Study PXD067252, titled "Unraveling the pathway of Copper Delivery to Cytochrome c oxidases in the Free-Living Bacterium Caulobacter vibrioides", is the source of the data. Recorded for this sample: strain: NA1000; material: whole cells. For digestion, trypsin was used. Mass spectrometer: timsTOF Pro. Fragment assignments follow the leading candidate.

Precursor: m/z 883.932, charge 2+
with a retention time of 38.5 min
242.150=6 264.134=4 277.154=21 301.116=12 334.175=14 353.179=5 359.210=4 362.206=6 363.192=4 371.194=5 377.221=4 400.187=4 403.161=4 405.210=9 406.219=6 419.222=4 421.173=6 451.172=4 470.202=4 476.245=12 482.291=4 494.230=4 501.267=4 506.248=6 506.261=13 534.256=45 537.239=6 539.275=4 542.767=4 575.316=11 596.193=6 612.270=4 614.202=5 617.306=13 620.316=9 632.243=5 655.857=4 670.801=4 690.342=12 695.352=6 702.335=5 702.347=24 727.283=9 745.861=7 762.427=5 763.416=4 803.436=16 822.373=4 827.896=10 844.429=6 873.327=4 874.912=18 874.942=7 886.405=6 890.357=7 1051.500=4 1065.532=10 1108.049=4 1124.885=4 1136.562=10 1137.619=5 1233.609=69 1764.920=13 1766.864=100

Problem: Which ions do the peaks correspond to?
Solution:
m/z 277.154: b2+
m/z 334.175: b3+
m/z 362.206: y4+
m/z 377.221: a4+
m/z 405.210: b4+
m/z 419.222: y5+
m/z 421.173: int(YGAE)
m/z 476.245: y6+
m/z 506.261: a5+
m/z 534.256: b5+
m/z 575.316: y7+
m/z 617.306: y13++
m/z 690.342: y8+
m/z 702.347: b7+
m/z 745.861: y16++
m/z 803.436: y9+
m/z 874.942: parent-H2O++
m/z 1065.532: y11+
m/z 1136.562: y12+
m/z 1233.609: y13+
m/z 1766.864: parent+

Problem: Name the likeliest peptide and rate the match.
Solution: LYGAEPAN(+0.98)FLDVGGGASK (confidence 95%)

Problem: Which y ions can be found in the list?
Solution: y4, y5, y6, y7, y8, y9, y11, y12, y13 and y16.

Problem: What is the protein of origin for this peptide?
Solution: Succinate--CoA ligase [ADP-forming] subunit beta (sucC, B8GYZ1), residues 288 to 305.

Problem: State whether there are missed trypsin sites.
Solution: No site was missed.

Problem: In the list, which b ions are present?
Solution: b2, b3, b4, b5 and b7.